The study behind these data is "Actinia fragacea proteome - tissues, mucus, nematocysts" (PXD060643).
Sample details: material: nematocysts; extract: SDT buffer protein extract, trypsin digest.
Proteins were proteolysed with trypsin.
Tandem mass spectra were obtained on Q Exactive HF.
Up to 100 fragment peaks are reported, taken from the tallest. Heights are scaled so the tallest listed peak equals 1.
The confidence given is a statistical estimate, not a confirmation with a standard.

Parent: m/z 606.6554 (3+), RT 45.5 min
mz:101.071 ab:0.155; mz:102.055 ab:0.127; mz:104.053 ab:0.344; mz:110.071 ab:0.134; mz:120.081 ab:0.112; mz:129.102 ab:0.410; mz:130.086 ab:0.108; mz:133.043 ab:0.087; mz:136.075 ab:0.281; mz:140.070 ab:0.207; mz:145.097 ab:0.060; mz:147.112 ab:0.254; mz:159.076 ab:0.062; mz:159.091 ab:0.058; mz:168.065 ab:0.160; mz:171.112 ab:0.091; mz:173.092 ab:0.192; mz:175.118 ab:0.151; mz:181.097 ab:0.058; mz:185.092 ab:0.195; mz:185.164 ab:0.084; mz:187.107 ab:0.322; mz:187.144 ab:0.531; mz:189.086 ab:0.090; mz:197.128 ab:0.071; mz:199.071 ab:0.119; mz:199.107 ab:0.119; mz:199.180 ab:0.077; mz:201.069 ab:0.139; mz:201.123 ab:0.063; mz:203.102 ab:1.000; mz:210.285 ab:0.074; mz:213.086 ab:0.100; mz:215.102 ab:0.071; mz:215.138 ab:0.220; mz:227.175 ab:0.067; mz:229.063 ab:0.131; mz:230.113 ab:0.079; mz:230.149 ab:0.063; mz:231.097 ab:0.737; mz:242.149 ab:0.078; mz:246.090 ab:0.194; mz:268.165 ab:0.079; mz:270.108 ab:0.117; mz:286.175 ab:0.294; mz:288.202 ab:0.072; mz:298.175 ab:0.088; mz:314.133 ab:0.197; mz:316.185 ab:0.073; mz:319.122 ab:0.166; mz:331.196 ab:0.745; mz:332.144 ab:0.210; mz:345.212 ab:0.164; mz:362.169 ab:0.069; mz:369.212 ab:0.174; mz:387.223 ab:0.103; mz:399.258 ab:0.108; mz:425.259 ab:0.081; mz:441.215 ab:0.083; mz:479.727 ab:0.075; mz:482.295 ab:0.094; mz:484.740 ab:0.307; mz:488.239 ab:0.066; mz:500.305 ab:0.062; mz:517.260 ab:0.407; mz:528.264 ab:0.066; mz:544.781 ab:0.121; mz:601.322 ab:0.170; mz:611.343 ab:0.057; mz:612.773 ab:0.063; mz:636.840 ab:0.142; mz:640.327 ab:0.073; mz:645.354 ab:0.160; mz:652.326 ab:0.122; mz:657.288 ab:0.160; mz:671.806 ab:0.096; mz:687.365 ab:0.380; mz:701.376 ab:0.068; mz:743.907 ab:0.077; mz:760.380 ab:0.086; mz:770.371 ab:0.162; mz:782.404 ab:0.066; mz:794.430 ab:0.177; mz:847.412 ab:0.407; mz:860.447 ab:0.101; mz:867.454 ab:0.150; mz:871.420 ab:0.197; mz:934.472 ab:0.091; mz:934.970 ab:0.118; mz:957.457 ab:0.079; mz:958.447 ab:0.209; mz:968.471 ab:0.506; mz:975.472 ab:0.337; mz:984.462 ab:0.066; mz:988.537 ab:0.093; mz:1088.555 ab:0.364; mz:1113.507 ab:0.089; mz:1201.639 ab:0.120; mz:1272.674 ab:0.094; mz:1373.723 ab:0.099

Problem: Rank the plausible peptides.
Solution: TETITAILQSDKPGSEK
Match probability: 99%

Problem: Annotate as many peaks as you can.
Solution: 101.071 -> imm(Q), 102.055 -> imm(E), 129.102 -> y1-H2O, 130.086 -> y1-NH3, 147.112 -> y1, 173.092 -> y3-H2O++, 203.102 -> a2, 213.086 -> b2-H2O, 231.097 -> b2, 268.165 -> int ITA-H2O, 286.175 -> int ITA, 298.175 -> int TIT-H2O, 314.133 -> b3-H2O, 316.185 -> int TIT, 332.144 -> b3, 387.223 -> int TITA, 399.258 -> int ITAI, 479.727 -> y9-NH3++, 488.239 -> y9++, 517.260 -> y5, 528.264 -> b5-H2O, 544.781 -> y10++, 601.322 -> y11++, 636.840 -> y12++, 645.354 -> y6, 687.365 -> y13++, 743.907 -> y14++, 760.380 -> y7, 794.430 -> y15++, 847.412 -> y8, 957.457 -> y9-H2O, 958.447 -> y9-NH3, 975.472 -> y9, 1088.555 -> y10, 1201.639 -> y11, 1272.674 -> y12, 1373.723 -> y13

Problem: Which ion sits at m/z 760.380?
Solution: The ion y7 gives the peak at m/z 760.380; it corresponds to the last 7 residues (DKPGSEK), charge 1+.

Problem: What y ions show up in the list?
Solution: y1, y5, y6, y7, y8, y9, y10, y11, y12, y13, y14 and y15.